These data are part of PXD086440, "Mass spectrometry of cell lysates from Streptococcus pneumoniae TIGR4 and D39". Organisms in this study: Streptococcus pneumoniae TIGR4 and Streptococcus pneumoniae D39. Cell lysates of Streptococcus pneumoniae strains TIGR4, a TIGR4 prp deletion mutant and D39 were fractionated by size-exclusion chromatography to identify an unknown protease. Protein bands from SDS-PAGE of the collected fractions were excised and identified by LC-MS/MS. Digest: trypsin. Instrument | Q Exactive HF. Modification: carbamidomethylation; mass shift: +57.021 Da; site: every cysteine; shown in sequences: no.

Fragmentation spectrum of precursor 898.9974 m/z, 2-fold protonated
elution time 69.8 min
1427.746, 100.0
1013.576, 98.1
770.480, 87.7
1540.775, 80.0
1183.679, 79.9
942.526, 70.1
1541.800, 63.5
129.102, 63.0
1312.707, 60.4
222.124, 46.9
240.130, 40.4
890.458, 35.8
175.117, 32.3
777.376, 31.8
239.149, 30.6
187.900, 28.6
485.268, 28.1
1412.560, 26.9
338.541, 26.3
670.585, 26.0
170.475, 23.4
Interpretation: KQLDEGLAGDNVGVLLR [0.90]
Formula: C77H133N23O26; Theoretical neutral mass: 1795.9792 Da; Cleavages seen: 7 of 16; Protein match: Elongation factor Tu (tuf, Q04N79); Residues: 268-284; Organism: Streptococcus pneumoniae
Annotation: 1427.746: y14 | 1013.576: y10 | 770.480: y7 | 1183.679: y12 | 942.526: y9 | 1312.707: y13 | 240.130: b2-NH3 | 175.117: y1 | 239.149: b2-H2O | 485.268: b4